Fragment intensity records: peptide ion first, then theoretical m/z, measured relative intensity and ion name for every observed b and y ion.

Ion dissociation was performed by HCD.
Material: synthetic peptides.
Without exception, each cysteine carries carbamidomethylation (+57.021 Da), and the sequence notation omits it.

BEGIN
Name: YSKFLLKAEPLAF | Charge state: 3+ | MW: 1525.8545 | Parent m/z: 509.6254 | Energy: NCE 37
MZ	intensity (%)	label
166.086	100	y1
237.123	19	y2
251.103	4	b2
379.198	4	b3
447.260	1	y4
476.287	3	b8++
526.266	9	b4
540.808	4	b9++
574.839	2	y10++
589.334	4	b10++
639.350	5	b5
752.434	6	b6
880.529	1	b7
951.566	2	b8
1080.609	2	b9
END

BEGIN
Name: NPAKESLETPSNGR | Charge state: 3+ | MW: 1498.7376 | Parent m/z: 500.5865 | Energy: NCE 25
MZ	intensity (%)	label
212.103	4	b2
265.638	58	y5++
283.140	2	b3
316.162	15	y6++
346.183	3	y3
433.215	12	y4
435.222	9	b8++
485.746	13	b9++
530.268	100	y5
627.310	3	b6
631.316	27	y6
644.828	6	y12++
693.355	4	y13++
740.394	4	b7
760.358	8	y7
869.436	13	b8
970.484	7	b9
END

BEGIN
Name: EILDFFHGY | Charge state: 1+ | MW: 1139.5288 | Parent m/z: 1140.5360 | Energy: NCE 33
MZ	intensity (%)	label
239.103	2	y2
243.134	16	b2
356.218	3	b3
376.162	100	y3
471.245	22	b4
523.230	18	y4
618.313	15	b5
670.298	11	y5
765.382	5	b6
785.325	8	y6
898.409	5	y7
902.441	10	b7
959.462	8	b8
1011.493	2	y8
END

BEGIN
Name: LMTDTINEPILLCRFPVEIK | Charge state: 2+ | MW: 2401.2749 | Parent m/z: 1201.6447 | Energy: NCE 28
MZ	intensity (%)	label
260.197	25	y2
562.254	25	b5
585.361	25	y5
918.424	50	b8
971.545	100	y16++
1048.561	50	y8
1072.050	25	b18++
1079.583	50	y18++
1128.592	25	b19++
1161.645	50	y9
1274.729	25	y10
1484.866	100	y12
END

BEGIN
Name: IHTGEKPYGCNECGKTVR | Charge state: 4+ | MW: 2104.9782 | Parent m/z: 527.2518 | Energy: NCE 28
MZ	intensity (%)	label
175.119	2	y1
251.150	30	b2
280.679	1	y5++
352.198	3	b3
360.695	5	y6++
375.235	5	y3
480.883	16	y12+++
482.237	1	y8++
503.330	1	y4
523.582	4	y13+++
538.262	2	b5
560.352	5	y5
562.253	2	y9++
585.603	10	y15+++
590.763	13	y10++
619.286	100	y16+++
629.288	2	b11++
664.972	8	y17+++
666.357	1	b6
672.295	9	y11++
693.809	1	b12++
720.382	4	y6
720.822	30	y12++
784.869	2	y13++
849.390	2	y14++
END

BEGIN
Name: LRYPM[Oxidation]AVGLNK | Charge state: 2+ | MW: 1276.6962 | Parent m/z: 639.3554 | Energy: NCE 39
MZ	intensity (%)	label
147.113	72	y1
261.156	100	y2
270.192	41	b2
339.176	34	b5++
374.240	12	y3
374.694	11	b6++
423.231	3	y8++
431.261	40	y4
433.256	31	b3
452.739	3	b8++
530.330	10	y5
601.367	5	y6
677.344	23	b5
748.381	53	b6
845.455	5	y8
847.449	17	b7
904.471	60	b8
1017.555	9	b9
1131.598	5	b10
END

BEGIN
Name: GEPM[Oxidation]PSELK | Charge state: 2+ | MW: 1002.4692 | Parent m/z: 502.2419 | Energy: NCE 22
MZ	intensity (%)	label
187.071	6	b2
260.197	2	y2
409.210	100	y7++
573.324	5	y5
817.412	12	y7
END

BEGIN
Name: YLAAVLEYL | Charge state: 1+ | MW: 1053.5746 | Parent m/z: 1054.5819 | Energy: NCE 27
MZ	intensity (%)	label
277.155	17	b2
295.165	27	y2
348.192	41	b3
419.229	91	b4
518.297	100	b5
537.292	11	y4
631.381	48	b6
636.360	10	y5
707.397	4	y6
760.424	56	b7
923.487	35	b8
END